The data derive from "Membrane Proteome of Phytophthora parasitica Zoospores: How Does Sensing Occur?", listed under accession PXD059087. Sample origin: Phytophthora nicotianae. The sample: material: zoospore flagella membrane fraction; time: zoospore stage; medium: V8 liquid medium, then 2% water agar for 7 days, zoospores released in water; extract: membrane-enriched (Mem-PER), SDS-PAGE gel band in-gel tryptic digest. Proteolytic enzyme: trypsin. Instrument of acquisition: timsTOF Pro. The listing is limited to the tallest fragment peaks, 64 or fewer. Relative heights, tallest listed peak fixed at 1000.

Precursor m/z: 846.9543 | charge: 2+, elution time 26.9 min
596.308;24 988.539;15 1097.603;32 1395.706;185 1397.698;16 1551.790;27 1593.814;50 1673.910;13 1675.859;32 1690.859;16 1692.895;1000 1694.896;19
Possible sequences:
- VPVGDQPVNIEEQIR - 60%
Matched peaks:
- 1097.603: y9
- 1397.698: y12
- 1593.814: y14
- 596.308: b6
- 1692.895: parent